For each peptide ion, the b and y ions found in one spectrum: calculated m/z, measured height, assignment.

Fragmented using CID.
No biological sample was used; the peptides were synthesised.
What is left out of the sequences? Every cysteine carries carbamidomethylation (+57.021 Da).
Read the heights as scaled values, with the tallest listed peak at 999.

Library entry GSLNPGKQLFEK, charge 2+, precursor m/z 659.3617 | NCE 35
423.224 30 y3
521.788 10 b10²⁺
530.793 999 y9²⁺
536.308 10 y4
587.335 160 y10²⁺
630.851 20 y11²⁺
895.500 20 b9
1042.568 10 b10
1060.579 110 y9
1171.611 20 b11

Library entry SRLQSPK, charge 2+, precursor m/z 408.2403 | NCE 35
147.113 114 y1
244.166 385 y2
286.661 57 b5²⁺
331.198 157 y3
335.188 57 b6²⁺
357.224 57 b3
364.724 43 y6²⁺
459.256 29 y4
485.283 285 b4
572.315 999 b5
669.368 114 b6

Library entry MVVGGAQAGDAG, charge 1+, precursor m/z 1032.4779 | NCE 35
515.265 50 b6
518.221 90 y6
589.258 40 y7
643.323 230 b7
646.279 40 y8
703.301 240 y9
714.360 340 b8
771.382 160 b9
802.369 360 y10
886.409 609 b10
901.437 10 y11
957.446 999 b11

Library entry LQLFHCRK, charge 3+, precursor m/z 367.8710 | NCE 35
242.150 130 b2
300.655 30 y4²⁺
355.234 20 b3
374.190 30 y5²⁺
430.732 999 y6²⁺
463.245 10 y3
494.761 250 y7²⁺

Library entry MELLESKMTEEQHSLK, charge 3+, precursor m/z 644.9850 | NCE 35
261.090 130 b2
347.229 10 y3
374.174 80 b3
484.288 20 y4
486.243 10 y8²⁺
487.258 30 b4
551.763 20 y9²⁺
612.346 20 y5
616.301 30 b5
659.327 110 y11²⁺
723.848 270 y12²⁺
725.334 50 b12²⁺
741.389 20 y6
780.390 400 y13²⁺
793.863 20 b13²⁺
831.428 10 b7
836.932 999 y14²⁺
870.432 20 y7
893.921 30 b15²⁺
901.454 260 y15²⁺
971.479 20 y8
1102.520 20 y9

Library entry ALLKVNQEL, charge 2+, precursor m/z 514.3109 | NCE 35
185.128 130 b2
261.145 50 y2
298.213 80 b3
384.242 70 b7²⁺
389.203 40 y3
422.250 40 y7²⁺
426.307 100 b4
448.764 999 b8²⁺
478.792 30 y8²⁺
503.246 80 y4
525.376 80 b5
602.314 70 y5
639.419 100 b6
730.409 110 y6
767.477 270 b7
843.493 280 y7
896.520 210 b8

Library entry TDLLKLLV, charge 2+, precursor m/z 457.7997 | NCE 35
217.082 529 b2
231.170 80 y2
330.166 360 b3
344.254 90 y3
349.762 130 y6²⁺
399.260 569 b7²⁺
443.250 310 b4
472.349 440 y4
571.345 70 b5
585.433 709 y5
684.429 170 b6
698.517 999 y6
797.513 839 b7
813.544 30 y7